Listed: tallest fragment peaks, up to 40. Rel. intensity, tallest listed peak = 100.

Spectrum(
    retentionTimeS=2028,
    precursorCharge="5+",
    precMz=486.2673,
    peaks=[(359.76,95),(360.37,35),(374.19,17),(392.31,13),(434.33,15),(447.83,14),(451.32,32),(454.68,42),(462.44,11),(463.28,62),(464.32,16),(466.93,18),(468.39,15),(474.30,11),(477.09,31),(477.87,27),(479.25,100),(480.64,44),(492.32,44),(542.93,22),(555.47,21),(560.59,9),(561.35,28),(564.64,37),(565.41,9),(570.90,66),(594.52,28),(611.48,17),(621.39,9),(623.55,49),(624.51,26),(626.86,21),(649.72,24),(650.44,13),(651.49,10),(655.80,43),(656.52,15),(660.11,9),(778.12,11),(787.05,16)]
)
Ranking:
  (+304.21)-SAPSTHSHAYTQHPGIK(+304.21) (prob. 99%)
Calculated monoisotopic mass: 2426.2952 Da
Precursor error: +2.0 ppm
Intensity explained: 50%
Bonds covered: 12 of 16
Source protein: Zinc finger protein 532 (ZNF532, Q9HCE3)
Species: Homo sapiens
Precursor neutral mass: 2426.300 Da
Identified fragments: [(451.32, "y_1 +K(+304.21)"), (564.64, "y_2 +I"), (621.39, "y_3 +G"), (359.76, "y_4^2+ +P"), (492.32, "y_6^2+ +QH"), (542.93, "y_7^2+ +T"), (660.11, "y_9^2+ +AY"), (594.52, "y_13^3+"), (623.55, "y_14^3+ +S"), (655.80, "y_15^3+ +P"), (392.31, "b_1 +(+304.21)-S"), (463.28, "b_2 +A"), (555.47, "b_8^2+"), (787.05, "b_12^2+"), (570.90, "b_13^3+ +H"), (464.32, "b_2 M+1")]

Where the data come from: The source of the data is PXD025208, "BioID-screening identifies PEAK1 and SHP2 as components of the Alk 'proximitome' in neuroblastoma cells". Source organism: Homo sapiens. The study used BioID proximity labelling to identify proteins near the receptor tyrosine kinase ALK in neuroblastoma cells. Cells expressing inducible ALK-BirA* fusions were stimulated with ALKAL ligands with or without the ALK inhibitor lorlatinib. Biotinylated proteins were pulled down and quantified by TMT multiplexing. Conditions of this sample: strain: neuroblastoma cell line expressing inducible ALK-BirA*; material: cells; extract: streptavidin pull-down of biotinylated proteins. Protein digestion was performed with trypsin. MS instrument: Orbitrap Fusion Lumos | fragmentation: CID. Low-resolution MS/MS; allow 0.5 m/z on fragment masses.